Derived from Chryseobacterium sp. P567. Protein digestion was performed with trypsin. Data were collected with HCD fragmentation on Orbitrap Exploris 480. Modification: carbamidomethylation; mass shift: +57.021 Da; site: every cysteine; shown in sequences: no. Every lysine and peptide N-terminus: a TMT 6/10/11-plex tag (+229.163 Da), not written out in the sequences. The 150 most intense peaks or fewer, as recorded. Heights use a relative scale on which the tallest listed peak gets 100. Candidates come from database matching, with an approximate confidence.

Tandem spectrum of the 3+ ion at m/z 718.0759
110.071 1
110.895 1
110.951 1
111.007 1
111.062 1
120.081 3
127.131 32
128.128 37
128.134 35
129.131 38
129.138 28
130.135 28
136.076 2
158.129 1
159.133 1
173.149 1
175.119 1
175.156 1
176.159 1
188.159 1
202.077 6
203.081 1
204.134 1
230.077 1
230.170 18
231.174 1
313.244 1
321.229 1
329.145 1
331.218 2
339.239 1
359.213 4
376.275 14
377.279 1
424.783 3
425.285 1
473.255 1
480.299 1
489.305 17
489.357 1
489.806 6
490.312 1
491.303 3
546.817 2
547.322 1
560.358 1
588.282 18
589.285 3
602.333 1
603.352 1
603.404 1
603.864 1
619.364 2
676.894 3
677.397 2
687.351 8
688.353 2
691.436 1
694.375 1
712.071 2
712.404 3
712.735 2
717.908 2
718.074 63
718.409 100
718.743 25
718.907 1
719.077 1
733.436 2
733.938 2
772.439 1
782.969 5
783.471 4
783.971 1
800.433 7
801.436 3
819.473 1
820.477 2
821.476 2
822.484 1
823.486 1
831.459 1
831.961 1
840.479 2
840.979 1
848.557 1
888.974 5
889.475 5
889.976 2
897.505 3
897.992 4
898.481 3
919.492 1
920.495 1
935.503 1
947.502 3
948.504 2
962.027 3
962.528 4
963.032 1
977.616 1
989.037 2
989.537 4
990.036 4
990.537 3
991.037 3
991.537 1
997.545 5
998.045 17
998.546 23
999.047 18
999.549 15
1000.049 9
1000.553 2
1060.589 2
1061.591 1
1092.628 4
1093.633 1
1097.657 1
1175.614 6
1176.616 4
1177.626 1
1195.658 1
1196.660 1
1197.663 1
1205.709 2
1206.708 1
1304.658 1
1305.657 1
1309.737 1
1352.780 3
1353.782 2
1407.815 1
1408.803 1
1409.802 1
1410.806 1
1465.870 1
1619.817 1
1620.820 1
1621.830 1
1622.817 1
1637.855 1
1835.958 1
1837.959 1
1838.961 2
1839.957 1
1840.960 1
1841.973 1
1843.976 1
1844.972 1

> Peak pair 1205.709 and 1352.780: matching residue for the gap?
They sit 147.071 apart, and that matches phenylalanine (F) (residue mass 147.068).

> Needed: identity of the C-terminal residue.
The residue is lysine (K).

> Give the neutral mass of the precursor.
M = (m/z − 1.00728) × 3 = 2151.206 Da.

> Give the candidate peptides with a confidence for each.
ENDVIFLDEKDK
Conf.: 99%
Runners-up: nothing close

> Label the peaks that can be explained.
immonium F: 120.08
tag reporter: 127.13
tag reporter: 128.13
tag reporter: 128.13
tag reporter: 129.13
tag reporter: 129.14
tag reporter: 130.14
int(ND): 230.08
cleaved tag: 230.17
cleaved tag M+1: 231.17
int(NDV): 329.15
a1: 331.22
b1: 359.21
y1: 376.28
y1 M+1: 377.28
y3 2+: 424.78
y3 2+ M+1: 425.29
b2: 473.26
y4-H2O 2+: 480.30
y4 2+: 489.31
y4 2+ M+1: 489.81
y4 2+ M+2: 490.31
y2: 491.30
y5 2+: 546.82
y5 2+ M+1: 547.32
b3: 588.28
b3 M+1: 589.29
int(DEK): 602.33
y7 2+: 676.89
y7 2+ M+1: 677.40
b4: 687.35
b4 M+1: 688.35
precursor-H2O 3+: 712.07
precursor-NH3 3+: 712.40
precursor-NH3 3+ M+1: 712.74
precursor 3+: 718.07
precursor 3+ M+1: 718.41
precursor 3+ M+2: 718.74
precursor 3+ M+3: 719.08
y8 2+: 733.44
y8 2+ M+1: 733.94
a5: 772.44
y9 2+: 782.97
y9 2+ M+1: 783.47
y9 2+ M+2: 783.97
b5: 800.43
b5 M+1: 801.44
b10 2+: 831.46
b10 2+ M+1: 831.96
y10 2+: 840.48
y10 2+ M+1: 840.98
y3: 848.56
b11 2+: 888.97
b11 2+ M+1: 889.48
b11 2+ M+2: 889.98
y11 2+: 897.51
b6: 947.50
b6 M+1: 948.50
b7: 1060.59
b7 M+1: 1061.59
y5: 1092.63
y5 M+1: 1093.63
b8: 1175.61
b8 M+1: 1176.62
b8 M+2: 1177.63
y6: 1205.71
y6 M+1: 1206.71
b9: 1304.66
b9 M+1: 1305.66
y7: 1352.78
y7 M+1: 1353.78
y8: 1465.87

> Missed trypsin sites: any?
Missed after K10; count 1.